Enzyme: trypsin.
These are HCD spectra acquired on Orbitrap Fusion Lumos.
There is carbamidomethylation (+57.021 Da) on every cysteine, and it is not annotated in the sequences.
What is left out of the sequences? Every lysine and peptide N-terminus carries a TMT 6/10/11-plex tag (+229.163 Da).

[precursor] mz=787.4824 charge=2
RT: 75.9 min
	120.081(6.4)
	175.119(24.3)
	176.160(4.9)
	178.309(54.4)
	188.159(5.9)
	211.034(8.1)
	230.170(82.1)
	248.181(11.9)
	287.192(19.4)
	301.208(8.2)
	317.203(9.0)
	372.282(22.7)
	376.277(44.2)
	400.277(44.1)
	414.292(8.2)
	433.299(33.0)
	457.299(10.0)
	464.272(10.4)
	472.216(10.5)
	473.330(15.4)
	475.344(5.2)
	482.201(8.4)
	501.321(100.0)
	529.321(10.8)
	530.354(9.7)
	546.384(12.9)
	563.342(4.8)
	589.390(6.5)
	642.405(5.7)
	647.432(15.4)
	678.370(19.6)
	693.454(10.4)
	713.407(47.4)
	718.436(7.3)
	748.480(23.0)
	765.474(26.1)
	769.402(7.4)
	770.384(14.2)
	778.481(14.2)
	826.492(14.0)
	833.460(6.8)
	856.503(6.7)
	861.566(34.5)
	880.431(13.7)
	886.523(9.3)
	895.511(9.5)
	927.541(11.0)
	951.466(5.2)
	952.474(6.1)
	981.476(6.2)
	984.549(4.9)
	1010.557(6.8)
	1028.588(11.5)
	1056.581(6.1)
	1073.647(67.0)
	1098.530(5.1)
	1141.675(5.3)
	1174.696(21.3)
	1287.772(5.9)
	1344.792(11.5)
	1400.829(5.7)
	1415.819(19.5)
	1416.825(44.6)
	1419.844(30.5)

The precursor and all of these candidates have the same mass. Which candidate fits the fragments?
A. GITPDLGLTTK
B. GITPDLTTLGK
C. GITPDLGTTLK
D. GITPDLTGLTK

Which one? B, GITPDLTTLGK.

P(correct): 99%
Fragment assignments: 230.170 (intact tag), 287.192 (b1), 372.282 (a2), 376.277 (y1), 400.277 (b2), 433.299 (y2), 473.330 (a3), 501.321 (b3), 546.384 (y3), 647.432 (y4), 713.407 (b5), 748.480 (y5), 778.481 (prec-18^2), 826.492 (b6), 861.566 (y6), 927.541 (b7), 1028.588 (b8), 1073.647 (y8), 1141.675 (b9), 1174.696 (y9), 1287.772 (y10)